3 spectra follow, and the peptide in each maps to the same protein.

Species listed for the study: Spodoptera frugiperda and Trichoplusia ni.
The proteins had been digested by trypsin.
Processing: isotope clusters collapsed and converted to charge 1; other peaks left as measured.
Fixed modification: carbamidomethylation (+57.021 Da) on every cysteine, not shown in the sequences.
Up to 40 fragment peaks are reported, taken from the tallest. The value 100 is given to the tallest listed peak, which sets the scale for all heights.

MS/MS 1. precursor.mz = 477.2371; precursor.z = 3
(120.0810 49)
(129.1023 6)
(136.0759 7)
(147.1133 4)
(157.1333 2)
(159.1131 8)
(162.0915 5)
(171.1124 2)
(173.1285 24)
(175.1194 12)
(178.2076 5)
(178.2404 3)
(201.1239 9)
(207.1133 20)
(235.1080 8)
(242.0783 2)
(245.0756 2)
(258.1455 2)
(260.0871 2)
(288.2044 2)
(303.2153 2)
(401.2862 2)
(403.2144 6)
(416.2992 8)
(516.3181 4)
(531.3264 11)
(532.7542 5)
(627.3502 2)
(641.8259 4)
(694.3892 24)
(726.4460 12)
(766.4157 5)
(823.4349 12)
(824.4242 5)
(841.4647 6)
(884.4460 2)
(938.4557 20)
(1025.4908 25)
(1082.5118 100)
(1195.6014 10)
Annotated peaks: 175.1194 = y1 +R; 303.2153 = y2 +K; 416.2992 = y3 +L; 531.3264 = y4 +D; 694.3892 = y5 +Y; 823.4349 = y6 +E; 938.4557 = y7 +D; 1025.4908 = y8 +S; 1082.5118 = y9 +G; 1195.6014 = y10 +I; 641.8259 = y11++ +S; 235.1080 = b2 +FS; 403.2144 = y6-H2O++; 532.7542 = y9-H2O++; 207.1133 = a2; 171.1124 = internal IG; 173.1285 = internal SI-CO; 201.1239 = internal SI; 242.0783 = internal GSD-H2O; 245.0756 = internal DE; 258.1455 = internal SIG; 260.0871 = internal GSD; 120.0810 = immonium F; 136.0759 = immonium Y
Top candidate: FSIGSDEYDLKR [confident, 99%]

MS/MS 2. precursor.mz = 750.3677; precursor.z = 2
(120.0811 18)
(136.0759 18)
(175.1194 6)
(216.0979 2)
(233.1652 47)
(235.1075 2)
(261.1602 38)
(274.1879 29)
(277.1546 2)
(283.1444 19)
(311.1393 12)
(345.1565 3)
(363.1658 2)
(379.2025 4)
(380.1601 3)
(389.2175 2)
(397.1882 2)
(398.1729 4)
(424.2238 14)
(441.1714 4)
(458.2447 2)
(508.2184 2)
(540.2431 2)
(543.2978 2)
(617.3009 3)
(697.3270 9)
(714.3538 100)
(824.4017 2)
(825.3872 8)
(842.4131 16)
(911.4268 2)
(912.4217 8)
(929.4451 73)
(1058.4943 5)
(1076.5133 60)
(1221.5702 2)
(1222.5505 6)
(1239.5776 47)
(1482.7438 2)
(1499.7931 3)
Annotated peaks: 175.1194 = y1 +R; 274.1879 = y2 +V; 389.2175 = y3 +D; 617.3009 = y5 +NN; 714.3538 = y6 +P; 842.4131 = y7 +Q; 929.4451 = y8 +S; 1076.5133 = y9 +F; 1239.5776 = y10 +Y; 261.1602 = b2 +FI; 424.2238 = b3 +Y; 697.3270 = y6-NH3; 824.4017 = y7-H2O; 825.3872 = y7-NH3; 911.4268 = y8-H2O; 912.4217 = y8-NH3; 1058.4943 = y9-H2O; 1221.5702 = y10-H2O; 1222.5505 = y10-NH3; 233.1652 = a2; 216.0979 = internal SQ; 235.1075 = internal FS; 277.1546 = internal IY; 283.1444 = internal YF-CO; 311.1393 = internal YF; 345.1565 = internal FSQ-H2O; 363.1658 = internal FSQ; 380.1601 = internal YFS-H2O; 398.1729 = internal YFS; 441.1714 = internal PNND; 540.2431 = internal PNNDV; 120.0811 = immonium F; 136.0759 = immonium Y
Top candidate: FIYFSQPNNDVR [confident, 99%]

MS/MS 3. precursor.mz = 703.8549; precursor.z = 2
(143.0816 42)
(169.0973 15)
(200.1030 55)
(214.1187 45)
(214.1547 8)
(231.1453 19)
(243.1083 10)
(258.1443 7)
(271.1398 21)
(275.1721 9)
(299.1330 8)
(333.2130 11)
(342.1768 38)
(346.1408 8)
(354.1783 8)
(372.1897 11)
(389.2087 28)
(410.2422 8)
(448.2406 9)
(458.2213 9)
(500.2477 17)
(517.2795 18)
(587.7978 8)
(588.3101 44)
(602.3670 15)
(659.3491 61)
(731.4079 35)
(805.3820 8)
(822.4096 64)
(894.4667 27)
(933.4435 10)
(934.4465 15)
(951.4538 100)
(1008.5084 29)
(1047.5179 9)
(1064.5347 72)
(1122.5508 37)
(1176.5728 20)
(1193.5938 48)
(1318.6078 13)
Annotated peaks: 602.3670 = y5; 731.4079 = y6 +E; 894.4667 = y7 +Y; 1008.5084 = y8 +N; 1122.5508 = y9 +N; 1193.5938 = y10 +A; 214.1187 = b2 +VN; 1176.5728 = y10-NH3
Top candidate: VNANNYENVTLR [confident, 99%]

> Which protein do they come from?
Inositol polyphosphate 5-phosphatase K-like isoform X1 (LOC113498844, A0A7E5W2C2, Trichoplusia ni).

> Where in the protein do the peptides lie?
FSIGSDEYDLKR (251-262), VNANNYENVTLR (274-285), FIYFSQPNNDVR (487-498).

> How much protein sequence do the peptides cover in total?
The covered part amounts to 36 of 568 residues (6%).